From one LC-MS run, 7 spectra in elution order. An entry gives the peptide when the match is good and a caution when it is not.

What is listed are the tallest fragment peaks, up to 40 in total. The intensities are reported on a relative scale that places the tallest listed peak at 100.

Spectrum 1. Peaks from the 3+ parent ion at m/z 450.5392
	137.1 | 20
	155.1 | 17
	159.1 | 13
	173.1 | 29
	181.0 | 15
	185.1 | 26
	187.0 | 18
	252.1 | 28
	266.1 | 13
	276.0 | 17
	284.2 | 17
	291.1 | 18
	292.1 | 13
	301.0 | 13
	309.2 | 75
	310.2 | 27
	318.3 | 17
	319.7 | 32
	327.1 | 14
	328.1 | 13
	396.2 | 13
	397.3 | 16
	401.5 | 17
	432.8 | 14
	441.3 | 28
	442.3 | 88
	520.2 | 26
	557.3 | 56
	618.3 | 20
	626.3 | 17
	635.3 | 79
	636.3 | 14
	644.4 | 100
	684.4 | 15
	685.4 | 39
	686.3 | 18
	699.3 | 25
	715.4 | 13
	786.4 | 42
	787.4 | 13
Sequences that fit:
1) HNGPNDASDGTVR[+10.0083] - 0.99
Calculated monoisotopic mass: 1348.5995 Da
Mass error: -2.8 ppm
Matched intensity: 56%
Identified fragments: [(185.1, "y1+"), (284.2, "y2+"), (442.3, "y4+"), (557.3, "y5+"), (644.4, "y6+"), (715.4, "y7+"), (252.1, "b2+"), (309.2, "b3+"), (155.1, "b3++"), (520.2, "b5+"), (635.3, "b6+"), (318.3, "b6++"), (397.3, "b8++"), (626.3, "y6-H2O+"), (291.1, "b3-H2O+"), (636.3, "b6+ isotope")]

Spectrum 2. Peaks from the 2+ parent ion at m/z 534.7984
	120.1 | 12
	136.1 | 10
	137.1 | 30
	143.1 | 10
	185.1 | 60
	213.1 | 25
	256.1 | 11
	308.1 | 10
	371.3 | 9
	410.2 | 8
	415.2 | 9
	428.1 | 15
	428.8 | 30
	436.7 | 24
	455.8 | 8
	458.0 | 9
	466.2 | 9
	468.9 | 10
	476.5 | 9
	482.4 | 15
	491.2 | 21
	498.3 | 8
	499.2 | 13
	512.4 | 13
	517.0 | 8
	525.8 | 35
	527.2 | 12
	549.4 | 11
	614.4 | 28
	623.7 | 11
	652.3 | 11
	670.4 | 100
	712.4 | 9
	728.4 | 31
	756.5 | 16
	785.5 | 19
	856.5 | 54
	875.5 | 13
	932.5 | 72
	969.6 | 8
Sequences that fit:
1) K[+8.0142]GFNSVATAR[+10.0083] - 0.99
Calculated monoisotopic mass: 1067.5843 Da
Mass error: -1.9 ppm
Matched intensity: 42%
Identified fragments: [(185.1, "y1+"), (256.1, "y2+"), (527.2, "y5+"), (614.4, "y6+"), (728.4, "y7+"), (875.5, "y8+"), (932.5, "y9+"), (712.4, "b7+"), (410.2, "y4-H2O+"), (856.5, "a9+"), (525.8, "p-H2O++"), (120.1, "immonium F")]

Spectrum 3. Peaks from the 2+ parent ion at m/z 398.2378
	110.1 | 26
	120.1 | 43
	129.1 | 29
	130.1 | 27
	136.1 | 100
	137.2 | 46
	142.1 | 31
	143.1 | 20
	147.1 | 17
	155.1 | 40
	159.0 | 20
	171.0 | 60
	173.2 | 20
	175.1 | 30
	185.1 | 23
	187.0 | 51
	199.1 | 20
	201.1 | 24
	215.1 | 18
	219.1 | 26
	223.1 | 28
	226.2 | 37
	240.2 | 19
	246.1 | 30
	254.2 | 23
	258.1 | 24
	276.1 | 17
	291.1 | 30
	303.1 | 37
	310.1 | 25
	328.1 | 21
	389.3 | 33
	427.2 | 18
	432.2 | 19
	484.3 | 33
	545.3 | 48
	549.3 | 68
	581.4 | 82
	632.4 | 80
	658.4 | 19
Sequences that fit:
1) LTPTEVK[+8.0142] - 0.95
Calculated monoisotopic mass: 794.4629 Da
Mass error: -2.3 ppm
Matched intensity: 23%
Identified fragments: [(155.1, "y1+"), (254.2, "y2+"), (484.3, "y4+"), (581.4, "y5+"), (291.1, "y5++"), (215.1, "b2+"), (187.0, "a2+"), (389.3, "p-H2O++")]

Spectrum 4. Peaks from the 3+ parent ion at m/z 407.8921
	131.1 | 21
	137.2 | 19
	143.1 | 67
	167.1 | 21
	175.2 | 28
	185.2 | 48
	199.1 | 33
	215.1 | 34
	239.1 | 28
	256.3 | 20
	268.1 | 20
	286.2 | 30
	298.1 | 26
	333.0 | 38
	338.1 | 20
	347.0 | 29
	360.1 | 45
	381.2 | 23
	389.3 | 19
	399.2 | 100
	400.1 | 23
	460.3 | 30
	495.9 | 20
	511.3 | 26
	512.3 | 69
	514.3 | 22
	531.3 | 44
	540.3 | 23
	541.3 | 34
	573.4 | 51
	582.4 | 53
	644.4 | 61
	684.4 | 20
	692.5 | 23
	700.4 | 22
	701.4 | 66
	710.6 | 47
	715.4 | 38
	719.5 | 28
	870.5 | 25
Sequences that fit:
1) ITHC[+57.0215]PTLLTR[+10.0083] - 0.99
Calculated monoisotopic mass: 1220.6575 Da
Mass error: -2.5 ppm
Matched intensity: 32%
Identified fragments: [(185.2, "y1+"), (286.2, "y2+"), (399.2, "y3+"), (512.3, "y4+"), (710.6, "y6+"), (870.5, "y7+"), (215.1, "b2+"), (167.1, "y1-H2O+"), (268.1, "y2-H2O+"), (381.2, "y3-H2O+"), (400.1, "y3+ isotope")]

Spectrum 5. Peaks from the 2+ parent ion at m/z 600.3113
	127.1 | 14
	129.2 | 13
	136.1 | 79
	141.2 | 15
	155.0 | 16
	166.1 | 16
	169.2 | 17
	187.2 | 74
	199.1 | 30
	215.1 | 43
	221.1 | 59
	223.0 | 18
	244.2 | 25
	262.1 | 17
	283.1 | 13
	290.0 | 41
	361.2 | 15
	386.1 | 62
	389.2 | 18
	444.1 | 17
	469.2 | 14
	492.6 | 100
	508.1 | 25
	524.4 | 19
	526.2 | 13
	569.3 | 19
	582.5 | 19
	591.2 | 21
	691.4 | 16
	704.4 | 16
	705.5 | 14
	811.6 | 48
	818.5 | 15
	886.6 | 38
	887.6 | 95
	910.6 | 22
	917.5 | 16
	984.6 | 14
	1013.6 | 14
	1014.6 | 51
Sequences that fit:
1) C[+57.0215]EVSSLAGALGK[+8.0142] - 0.40
Identified fragments: [(155.0, "y1+"), (524.4, "y6+"), (811.6, "y9+"), (910.6, "y10+"), (290.0, "b2+"), (389.2, "b3+"), (262.1, "a2+"), (361.2, "a3+"), (591.2, "p-H2O++")]

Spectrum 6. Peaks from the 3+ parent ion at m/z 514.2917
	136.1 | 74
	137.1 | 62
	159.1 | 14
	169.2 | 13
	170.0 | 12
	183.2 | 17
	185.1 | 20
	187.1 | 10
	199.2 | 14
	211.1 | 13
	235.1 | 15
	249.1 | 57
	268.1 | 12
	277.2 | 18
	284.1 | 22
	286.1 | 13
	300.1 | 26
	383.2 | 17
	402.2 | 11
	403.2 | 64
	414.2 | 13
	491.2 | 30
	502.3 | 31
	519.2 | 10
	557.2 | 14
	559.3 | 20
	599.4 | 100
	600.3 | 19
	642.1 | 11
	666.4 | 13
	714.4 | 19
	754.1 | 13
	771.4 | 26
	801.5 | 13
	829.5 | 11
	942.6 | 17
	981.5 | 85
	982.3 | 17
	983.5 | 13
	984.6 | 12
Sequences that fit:
1) LYFK[+8.0142]PIGDPVFAR[+10.0083] - 0.99
Calculated monoisotopic mass: 1539.8569 Da
Mass error: -2.3 ppm
Matched intensity: 61%
Identified fragments: [(185.1, "y1+"), (403.2, "y3+"), (502.3, "y4+"), (599.4, "y5+"), (771.4, "y7+"), (981.5, "y9+"), (491.2, "y9++"), (559.3, "y10++"), (277.2, "b2+"), (414.2, "b7++"), (942.6, "b8+"), (249.1, "a2+"), (714.4, "y6+ or y12++"), (136.1, "immonium Y"), (600.3, "y5+ isotope"), (982.3, "y9+ isotope")]

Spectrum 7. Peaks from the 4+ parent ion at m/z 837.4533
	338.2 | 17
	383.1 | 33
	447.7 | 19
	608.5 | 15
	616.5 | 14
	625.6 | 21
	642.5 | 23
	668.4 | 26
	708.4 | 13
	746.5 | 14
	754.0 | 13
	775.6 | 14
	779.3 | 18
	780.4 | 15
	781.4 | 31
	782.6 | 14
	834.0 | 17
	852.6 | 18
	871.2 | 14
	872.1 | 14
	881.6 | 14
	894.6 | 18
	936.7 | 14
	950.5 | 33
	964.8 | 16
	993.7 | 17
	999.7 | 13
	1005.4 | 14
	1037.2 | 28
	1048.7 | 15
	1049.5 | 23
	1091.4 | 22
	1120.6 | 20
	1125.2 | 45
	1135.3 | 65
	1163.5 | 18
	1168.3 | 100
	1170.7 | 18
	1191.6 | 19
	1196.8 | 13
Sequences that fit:
1) [+57.0215]-GPVTNAAILLAPVSMLSSDFRPSLPLPHFNK - 0.30
Identified fragments: [(642.5, "y5+"), (852.6, "y7+"), (993.7, "y17++"), (1037.2, "y18++"), (1135.3, "y20++"), (1170.7, "y21++"), (668.4, "b7+"), (781.4, "b8+"), (894.6, "b9+"), (1191.6, "b23++"), (881.6, "b18-H2O++")]

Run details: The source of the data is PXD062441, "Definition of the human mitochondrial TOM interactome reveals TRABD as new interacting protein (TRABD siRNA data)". Sample source (organism): Homo sapiens. The study maps the human mitochondrial TOM complex interactome and identifies TRABD as a new interactor. In this dataset, HEK293 cells were treated with TRABD siRNA or non-targeting siRNA, SILAC labelled, and lysates were mixed to measure the effect of TRABD knockdown on the cellular proteome, in four biological replicates with a label switch. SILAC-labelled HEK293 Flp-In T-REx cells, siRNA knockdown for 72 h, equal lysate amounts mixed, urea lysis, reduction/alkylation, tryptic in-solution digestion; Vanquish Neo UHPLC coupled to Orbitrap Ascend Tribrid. Sample conditions: strain: HEK293 Flp-In T-REx; material: whole cell lysate; medium: SILAC DMEM high glucose with 10% dialyzed FBS; time: 72 h after siRNA transfection; silac mix: TRABD siRNA versus non-targeting siRNA. The sample was digested using trypsin. The spectra come from Orbitrap Ascend, and fragmentation was by HCD. Expect fragment mass errors of up to 0.5 m/z.